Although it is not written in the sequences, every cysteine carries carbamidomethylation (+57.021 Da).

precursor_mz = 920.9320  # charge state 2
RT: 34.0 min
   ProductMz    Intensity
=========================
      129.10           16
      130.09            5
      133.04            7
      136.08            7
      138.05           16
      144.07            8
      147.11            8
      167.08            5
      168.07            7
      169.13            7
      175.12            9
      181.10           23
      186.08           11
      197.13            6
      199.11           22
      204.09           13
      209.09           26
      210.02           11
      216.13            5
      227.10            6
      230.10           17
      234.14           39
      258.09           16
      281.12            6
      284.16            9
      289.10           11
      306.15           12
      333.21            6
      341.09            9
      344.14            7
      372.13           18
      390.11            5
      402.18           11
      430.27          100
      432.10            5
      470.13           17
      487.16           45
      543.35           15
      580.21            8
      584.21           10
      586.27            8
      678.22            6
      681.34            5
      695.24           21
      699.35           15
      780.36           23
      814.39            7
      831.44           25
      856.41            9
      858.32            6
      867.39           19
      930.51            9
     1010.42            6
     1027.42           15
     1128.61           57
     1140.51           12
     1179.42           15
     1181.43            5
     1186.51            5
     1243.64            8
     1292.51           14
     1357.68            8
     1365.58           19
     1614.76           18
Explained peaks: y4 = 430.27 | y10 = 1128.61 | internal-PCND = 487.16 | y2 = 234.14 | b2-H2O = 209.09 | y7 = 831.44 | a2 = 199.11 | b6-H2O = 695.24 | internal-PCN = 372.13 | y14 = 1614.76 | internal-PC-CO = 230.10 | y1-H2O = 129.10 | internal-PC = 258.09 | internal-PTVCQL = 699.35 | y5 = 543.35 | b3-H2O = 306.15 | internal-CQL = 402.18 | internal-CQ = 289.10 | internal-PPCND = 584.21 | y8 = 930.51 | internal-PVS = 284.16 | y15^2 = 856.41 | y12 = 1357.68 | internal-PTVCQ = 586.27 | y1 = 147.11 | y11 = 1243.64 | b5-H2O = 580.21 | internal-PV-CO = 169.13 | immonium C(cam) = 133.04 | internal-PV = 197.13 | y3 = 333.21 | b9 = 1010.42 | b2 = 227.10 | y2-H2O = 216.13 | y1-NH3 = 130.09 | internal-CND = 390.11
Putative IDs:
1. EPPCNDPTVCQLPVSK (0.99)
Elemental formula: C77H125N21O27S2; Theoretical neutral mass: 1839.8495 Da; Mass error: -0.0 ppm; Matched intensity: 67%; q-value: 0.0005; Observed mass: 1839.849 Da; Order not shown by the fragments: P3-C4, P7-T8, C10-Q11

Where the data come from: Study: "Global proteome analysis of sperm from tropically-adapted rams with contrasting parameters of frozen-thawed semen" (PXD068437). Material from Ovis aries was analysed. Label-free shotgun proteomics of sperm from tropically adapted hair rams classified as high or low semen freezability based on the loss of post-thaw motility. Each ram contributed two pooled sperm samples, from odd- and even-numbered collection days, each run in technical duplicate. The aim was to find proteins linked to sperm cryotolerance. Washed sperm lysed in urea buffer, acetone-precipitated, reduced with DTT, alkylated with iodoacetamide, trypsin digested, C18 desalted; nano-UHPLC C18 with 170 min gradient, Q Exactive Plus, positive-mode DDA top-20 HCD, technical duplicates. The sample: strain: hair sheep. Protease used: trypsin. Mass spectrometer used: Q Exactive Plus.